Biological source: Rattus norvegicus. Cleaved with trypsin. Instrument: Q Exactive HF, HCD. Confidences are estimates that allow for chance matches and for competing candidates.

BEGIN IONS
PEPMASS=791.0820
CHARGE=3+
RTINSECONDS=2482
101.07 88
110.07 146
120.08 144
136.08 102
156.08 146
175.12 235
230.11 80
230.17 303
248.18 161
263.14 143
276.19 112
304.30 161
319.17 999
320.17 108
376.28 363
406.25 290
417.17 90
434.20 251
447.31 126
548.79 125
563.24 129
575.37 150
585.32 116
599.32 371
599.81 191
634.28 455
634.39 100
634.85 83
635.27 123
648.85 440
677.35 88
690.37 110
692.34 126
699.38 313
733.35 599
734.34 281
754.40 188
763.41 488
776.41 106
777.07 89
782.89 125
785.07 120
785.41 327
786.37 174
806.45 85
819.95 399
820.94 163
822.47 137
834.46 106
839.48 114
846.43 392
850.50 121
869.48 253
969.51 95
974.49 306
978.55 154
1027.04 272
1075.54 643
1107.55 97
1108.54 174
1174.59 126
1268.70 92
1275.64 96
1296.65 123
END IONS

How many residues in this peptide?
Residues: 19.

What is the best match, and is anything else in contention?
[TMT6plex]-ERPNLPC[Carbamidomethyl]TVTQLVAEDGSR - 0.98

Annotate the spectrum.
101.07 is immonium Q | 175.12 is y1 | 230.11 is int. TQ | 230.17 is whole tag | 319.17 is y3 | 417.17 is y4-NH3 | 434.20 is y4 | 548.79 is b7²⁺ | 563.24 is y5 | 599.32 is b8²⁺ | 634.28 is y6 | 648.85 is b9²⁺ | 690.37 is b10-H2O²⁺ | 699.38 is b10²⁺ | 733.35 is y7 | 754.40 is b11-H2O²⁺ | 763.41 is b11²⁺ | 785.07 is p-H2O³⁺ | 785.41 is p-NH3³⁺ | 819.95 is b12²⁺ | 822.47 is b5-NH3 | 839.48 is b5 | 846.43 is y8 | 869.48 is b13²⁺ | 969.51 is b15²⁺ | 974.49 is y9 | 1027.04 is b16²⁺ | 1075.54 is y10 | 1174.59 is y11 | 1275.64 is y12

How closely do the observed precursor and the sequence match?
Compared with the calculated m/z (791.0794), the error amounts to +3.3 ppm.